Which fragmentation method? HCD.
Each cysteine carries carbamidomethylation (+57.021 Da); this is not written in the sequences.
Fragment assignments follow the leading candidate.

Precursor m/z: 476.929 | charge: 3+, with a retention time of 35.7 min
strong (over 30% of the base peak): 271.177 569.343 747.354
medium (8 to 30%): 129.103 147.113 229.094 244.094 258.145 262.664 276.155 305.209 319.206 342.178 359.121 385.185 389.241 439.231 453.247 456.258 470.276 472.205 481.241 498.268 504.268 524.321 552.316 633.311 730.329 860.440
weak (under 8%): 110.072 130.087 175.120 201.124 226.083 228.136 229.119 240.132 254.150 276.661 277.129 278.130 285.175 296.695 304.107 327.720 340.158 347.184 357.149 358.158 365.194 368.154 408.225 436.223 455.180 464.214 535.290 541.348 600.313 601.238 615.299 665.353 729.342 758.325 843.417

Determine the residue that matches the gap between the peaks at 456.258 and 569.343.
The gap is 113.085, which matches leucine or isoleucine (L/I), residue mass 113.084.

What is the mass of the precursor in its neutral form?
Evaluating 3 × (m/z − 1.00728) gives 1427.765 Da.

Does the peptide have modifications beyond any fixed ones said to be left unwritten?
None to report.

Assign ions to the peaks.
| m/z | ion |
|---|---|
| 147.113 | y1 +K |
| 276.155 | y2 +E |
| 389.241 | y3 +L |
| 504.268 | y4 +D |
| 633.311 | y5 +E |
| 747.354 | y6 +N |
| 860.440 | y7 +L |
| 665.353 | y11++ |
| 456.258 | b4 |
| 569.343 | b5 +L |
| 285.175 | b5++ |
| 129.103 | y1-H2O |
| 130.087 | y1-NH3 |
| 258.145 | y2-H2O |
| 615.299 | y5-H2O |
| 729.342 | y6-H2O |
| 730.329 | y6-NH3 |
| 843.417 | y7-NH3 |
| 439.231 | b4-NH3 |
| 552.316 | b5-NH3 |
| 276.661 | b5-NH3++ |
| 541.348 | a5 |
| 201.124 | int(DL-CO) |
| 226.083 | int(NE-H2O) |
| 228.136 | int(NL) |
| 229.094 | int(NN) |
| 229.119 | int(DL) |
| 244.094 | int(NE) |
| 342.178 | int(NNL) |
| 359.121 | int(NED) |
| 470.276 | int(KNNL) |
| 472.205 | int(LNED) |

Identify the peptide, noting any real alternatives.
#1 VKNNLLNEDLEK - high

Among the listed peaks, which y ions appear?
y1, y2, y3, y4, y5, y6, y7 and y11.

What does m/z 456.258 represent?
What appears at m/z 456.258 is b4, namely the first 4 residues (VKNN), charge 1+.

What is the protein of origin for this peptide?
Protein kinase C and casein kinase substrate in neurons protein 1 (PACSIN1, Q9BY11), residues 101 to 112.

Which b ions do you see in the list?
b4 and b5.